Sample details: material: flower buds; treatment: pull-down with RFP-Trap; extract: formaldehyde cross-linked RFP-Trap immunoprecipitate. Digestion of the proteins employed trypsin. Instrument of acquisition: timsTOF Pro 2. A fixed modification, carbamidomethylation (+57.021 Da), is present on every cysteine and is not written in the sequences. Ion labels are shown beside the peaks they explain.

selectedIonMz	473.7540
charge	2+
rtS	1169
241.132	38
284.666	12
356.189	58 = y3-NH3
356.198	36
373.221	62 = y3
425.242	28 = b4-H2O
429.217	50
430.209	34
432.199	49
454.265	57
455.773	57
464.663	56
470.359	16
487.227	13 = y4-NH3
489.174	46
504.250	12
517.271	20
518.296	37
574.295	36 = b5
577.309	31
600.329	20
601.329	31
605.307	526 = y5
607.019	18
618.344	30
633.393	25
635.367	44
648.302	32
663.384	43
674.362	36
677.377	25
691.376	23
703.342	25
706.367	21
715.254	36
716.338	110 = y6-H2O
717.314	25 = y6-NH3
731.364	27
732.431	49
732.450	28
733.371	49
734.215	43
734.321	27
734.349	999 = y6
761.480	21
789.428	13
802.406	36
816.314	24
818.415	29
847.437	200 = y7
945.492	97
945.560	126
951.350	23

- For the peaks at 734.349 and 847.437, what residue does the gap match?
  A gap of 113.088 fits leucine or isoleucine (L/I), residue mass 113.084.

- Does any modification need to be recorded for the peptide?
  None to report.

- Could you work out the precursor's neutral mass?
  A neutral mass of 945.493 Da follows from (m/z − 1.00728) × 2.

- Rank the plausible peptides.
  VLETMPTR, probability 99%

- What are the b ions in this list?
  b5.

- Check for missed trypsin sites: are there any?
  No missed sites.

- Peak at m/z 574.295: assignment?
  You are looking at b5 at m/z 574.295, which corresponds to the first 5 residues (VLETM), charge 1+.

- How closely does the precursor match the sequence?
  The theoretical m/z is 473.7550, which gives an error of -2.0 ppm.